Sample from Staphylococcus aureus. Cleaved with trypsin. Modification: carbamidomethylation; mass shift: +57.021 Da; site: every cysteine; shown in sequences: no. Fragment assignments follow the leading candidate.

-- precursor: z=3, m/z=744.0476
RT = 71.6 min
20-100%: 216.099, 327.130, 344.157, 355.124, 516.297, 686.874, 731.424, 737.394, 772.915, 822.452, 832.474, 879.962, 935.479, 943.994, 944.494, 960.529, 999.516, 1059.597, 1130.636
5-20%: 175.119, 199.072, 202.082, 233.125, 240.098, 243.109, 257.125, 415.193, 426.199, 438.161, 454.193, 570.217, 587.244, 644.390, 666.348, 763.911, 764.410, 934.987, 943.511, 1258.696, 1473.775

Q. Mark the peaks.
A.
960.529 y8
516.297 y4
772.915 y14++
879.962 y16++
1059.597 y9
344.157 b3
832.474 y7
216.099 b2
737.394 y13++
944.494 y17++ isotope
1130.636 y10
731.424 y6
327.130 b3-NH3
943.994 y17++
822.452 y15++
686.874 y12++
999.516 y18-NH3++
935.479 y17-NH3++
175.119 y1
243.109 int(NQ)
764.410 y14-NH3++
644.390 y5
570.217 b5-NH3
587.244 b5
257.125 int(QQ)
1258.696 y11
1473.775 y13
934.987 y17-H2O++
415.193 int(ATNQ)
199.072 b2-NH3
763.911 y14-H2O++
943.511 y8-NH3

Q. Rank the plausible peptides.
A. TNQQDVATNQAVQTSKPMIR
ID confidence: 99%
Runners-up: none in contention